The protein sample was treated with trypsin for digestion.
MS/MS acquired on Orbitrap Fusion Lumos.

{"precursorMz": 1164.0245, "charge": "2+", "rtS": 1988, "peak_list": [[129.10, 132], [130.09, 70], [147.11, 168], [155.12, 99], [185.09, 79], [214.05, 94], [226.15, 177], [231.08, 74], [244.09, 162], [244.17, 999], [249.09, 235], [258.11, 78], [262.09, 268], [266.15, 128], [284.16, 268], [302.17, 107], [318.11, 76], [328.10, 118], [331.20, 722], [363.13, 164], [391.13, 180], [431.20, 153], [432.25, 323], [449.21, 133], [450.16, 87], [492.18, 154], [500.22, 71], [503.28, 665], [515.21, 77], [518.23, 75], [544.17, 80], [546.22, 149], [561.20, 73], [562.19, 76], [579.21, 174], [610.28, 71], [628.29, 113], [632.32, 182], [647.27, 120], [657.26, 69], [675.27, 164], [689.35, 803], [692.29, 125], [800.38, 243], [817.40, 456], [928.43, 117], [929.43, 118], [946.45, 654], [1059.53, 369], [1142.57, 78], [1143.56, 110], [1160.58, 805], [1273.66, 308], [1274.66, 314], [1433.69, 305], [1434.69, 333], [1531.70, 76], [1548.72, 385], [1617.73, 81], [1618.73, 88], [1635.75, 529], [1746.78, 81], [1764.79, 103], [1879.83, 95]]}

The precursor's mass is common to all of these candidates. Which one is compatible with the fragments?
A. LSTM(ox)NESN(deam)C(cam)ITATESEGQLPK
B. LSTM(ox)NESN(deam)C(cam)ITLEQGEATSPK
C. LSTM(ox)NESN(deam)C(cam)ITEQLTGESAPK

The peptide is LSTM(ox)NESN(deam)C(cam)ITLEQGEATSPK (B).

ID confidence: 98%
Ions assigned:
129.10 y1-H2O
130.09 y1-NH3
147.11 y1
185.09 SP internal
226.15 y2-H2O
231.08 TM(ox)-H2O internal
244.09 NE internal
244.17 y2
249.09 TM(ox) internal
258.11 EQ internal
262.09 M(ox)N internal
284.16 b3-H2O
302.17 b3
331.20 y3
363.13 TM(ox)N internal
391.13 M(ox)NE internal
431.20 b4-H2O
432.25 y4
449.21 b4
450.16 STM(ox)N internal
492.18 TM(ox)NE internal
503.28 y5
546.22 b5-NH3
628.29 b6-CH4SO
632.32 y6
675.27 b6-NH3
689.35 y7
692.29 b6
800.38 y8-NH3
817.40 y8
928.43 y9-H2O
929.43 y9-H2O isotope
946.45 y9
1059.53 y10
1142.57 y11-H2O
1143.56 y11-NH3
1160.58 y11
1273.66 y12
1274.66 y12 isotope
1433.69 y13
1434.69 y13 isotope
1531.70 y14-NH3
1548.72 y14
1617.73 y15-H2O
1618.73 y15-NH3
1635.75 y15
1746.78 y16-H2O
1764.79 y16